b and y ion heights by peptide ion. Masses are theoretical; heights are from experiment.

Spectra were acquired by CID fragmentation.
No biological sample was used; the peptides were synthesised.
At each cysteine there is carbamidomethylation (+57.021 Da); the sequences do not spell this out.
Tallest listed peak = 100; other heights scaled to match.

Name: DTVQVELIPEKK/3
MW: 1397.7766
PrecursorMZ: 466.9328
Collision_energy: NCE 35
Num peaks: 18
217.082 16 b2
251.155 5 y4++
275.208 8 y2
307.697 2 y5++
316.150 2 b3
364.239 3 y6++
428.761 7 y7++
444.209 3 b4
478.295 12 y8++
501.303 14 y4
542.324 54 y9++
543.277 26 b5
591.858 100 y10++
614.387 1 y5
642.382 2 y11++
672.320 2 b6
785.404 3 b7
898.488 2 b8

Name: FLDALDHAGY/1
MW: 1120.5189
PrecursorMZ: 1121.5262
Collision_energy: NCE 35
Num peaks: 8
447.224 13 b4
562.226 10 y5
675.335 7 b6
746.347 18 y7
812.394 40 b7
861.374 8 y8
883.431 100 b8
940.452 35 b9

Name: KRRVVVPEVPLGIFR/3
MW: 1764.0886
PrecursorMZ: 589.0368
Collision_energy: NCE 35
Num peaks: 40
175.119 4 y1
221.156 2 b3++
270.690 3 b4++
285.203 2 b2
303.192 2 y5++
320.224 7 b5++
322.187 3 y2
351.719 18 y6++
369.758 11 b6++
401.253 4 y7++
418.285 6 b7++
435.271 2 y3
441.304 2 b3
465.774 3 y8++
482.806 68 b8++
492.293 24 y4
514.300 9 y9++
532.340 24 b9++
540.373 3 b4
580.867 16 b10++
605.377 14 y5
613.369 4 y11++
637.409 6 b11++
639.441 4 b5
662.903 3 y12++
665.919 23 b12++
702.430 100 y6
722.462 38 b13++
738.510 8 b6
740.954 16 y13++
795.996 31 b14++
801.498 28 y7
819.004 60 y14++
835.562 1 b7
930.541 5 y8
964.605 3 b8
1027.594 22 y9
1063.673 4 b9
1126.662 1 y10
1324.799 1 y12

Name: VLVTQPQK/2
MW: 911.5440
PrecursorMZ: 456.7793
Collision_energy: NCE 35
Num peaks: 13
147.113 2 y1
213.160 38 b2
312.228 10 b3
350.703 6 y6++
372.224 11 y3
407.245 2 y7++
413.276 3 b4
500.283 5 y4
541.334 7 b5
601.330 32 y5
700.399 100 y6
766.446 9 b7
813.483 4 y7

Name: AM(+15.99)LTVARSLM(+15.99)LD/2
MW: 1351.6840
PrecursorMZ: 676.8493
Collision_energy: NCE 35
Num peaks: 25
219.080 5 b2
247.129 10 y2
332.164 7 b3
375.694 1 y6++
394.164 15 y3
433.212 10 b4
480.271 3 b9++
507.248 6 y4
511.271 2 y9++
532.280 11 b5
553.788 100 b10++
567.813 12 y10++
594.280 9 y5
603.317 7 b6
610.331 71 b11++
641.331 6 y11++
750.381 22 y6
759.418 17 b7
821.419 52 y7
846.450 8 b8
920.487 25 y8
959.534 39 b9
1021.535 24 y9
1106.570 36 b10
1134.619 23 y10

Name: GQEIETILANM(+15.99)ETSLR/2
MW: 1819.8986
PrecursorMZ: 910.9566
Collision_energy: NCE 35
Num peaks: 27
288.203 3 y2
315.130 3 b3
375.235 13 y3
428.214 3 b4
476.283 12 y4
557.257 4 b5
605.325 13 y5
658.304 6 b6
752.361 16 y6
753.895 35 y13++
771.388 31 b7
818.417 3 y14++
866.404 94 y7
884.472 33 b8
937.441 100 y8
955.509 25 b9
1050.525 96 y9
1069.552 5 b10
1163.609 12 y10
1216.588 6 b11
1264.657 16 y11
1345.630 6 b12
1393.699 13 y12
1446.678 10 b13
1506.783 2 y13
1533.710 3 b14
1646.794 5 b15

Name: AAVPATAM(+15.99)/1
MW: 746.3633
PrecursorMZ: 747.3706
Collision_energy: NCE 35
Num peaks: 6
338.138 3 y3
410.240 1 b5
506.228 100 y5
511.287 5 b6
582.325 15 b7
605.296 6 y6